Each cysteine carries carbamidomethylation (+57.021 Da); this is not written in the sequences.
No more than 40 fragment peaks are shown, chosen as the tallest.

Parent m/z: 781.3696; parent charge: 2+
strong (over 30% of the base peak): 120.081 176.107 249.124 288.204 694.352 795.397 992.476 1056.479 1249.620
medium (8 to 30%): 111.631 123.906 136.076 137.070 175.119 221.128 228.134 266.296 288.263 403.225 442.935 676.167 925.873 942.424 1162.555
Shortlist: {"FTSGINM[+15.9949]TYQDIR": "55%", "FTSGLNM[+15.9949]TYQDIR": "40%"}
Precursor neutral mass: 1560.725 Da
Peak assignments under the best match: y1 at 175.119, y2 at 288.204, y3 at 403.225, y5 at 694.352, y6 at 795.397, y7 at 942.424, y8 at 1056.479, b2 at 249.124, y8-CH4SO at 992.476, y11-CH4SO at 1249.620, a2 at 221.128, int. IN at 228.134, imm(F) at 120.081, imm(Y) at 136.076

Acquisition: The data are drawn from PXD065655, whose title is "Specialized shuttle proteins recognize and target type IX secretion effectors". Derived from Flavobacterium johnsoniae. The sample: strain: CJ1827 (streptomycin-resistant derivative of ATCC 17061); material: cell lysate; medium: Casitone Yeast Extract (CYE); extract: anti-GFP co-immunoprecipitation after DSSO cross-linking. Proteins were proteolysed with trypsin. Instrument: Q Exactive Plus. The peak lists were processed by MaxQuant, which moves fragments of known charge to their 1+ m/z.